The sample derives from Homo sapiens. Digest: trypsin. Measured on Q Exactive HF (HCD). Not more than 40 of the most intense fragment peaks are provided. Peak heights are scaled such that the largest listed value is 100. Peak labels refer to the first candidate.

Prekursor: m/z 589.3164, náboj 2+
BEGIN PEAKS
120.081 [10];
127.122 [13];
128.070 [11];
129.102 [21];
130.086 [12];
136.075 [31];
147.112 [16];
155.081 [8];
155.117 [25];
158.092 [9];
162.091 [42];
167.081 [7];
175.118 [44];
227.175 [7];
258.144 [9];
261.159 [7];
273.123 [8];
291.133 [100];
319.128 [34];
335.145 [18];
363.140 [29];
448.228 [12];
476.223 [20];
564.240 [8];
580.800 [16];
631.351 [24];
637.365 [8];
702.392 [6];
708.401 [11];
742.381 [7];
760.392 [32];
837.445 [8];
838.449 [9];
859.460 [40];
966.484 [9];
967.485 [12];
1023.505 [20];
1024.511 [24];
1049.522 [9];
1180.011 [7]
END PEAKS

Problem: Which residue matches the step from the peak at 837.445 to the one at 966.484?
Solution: A difference of 129.039 is observed; it matches glutamate (E), residue mass 129.043.

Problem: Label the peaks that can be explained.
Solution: 120.081 -> F immonium; 127.122 -> a1; 155.117 -> b1; 158.092 -> y1-NH3; 175.118 -> y1; 580.800 -> p-NH3++; 637.365 -> y5; 708.401 -> y6; 837.445 -> y7; 966.484 -> y8; 1023.505 -> y9; 1024.511 -> y9 iso1

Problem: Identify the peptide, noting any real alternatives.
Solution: [Delta:H(2)C(2)]-KGEEALFTTR
Conf.: fairly confident, 85%
Lower-ranked matches: another sequence or form - doubtful, 15%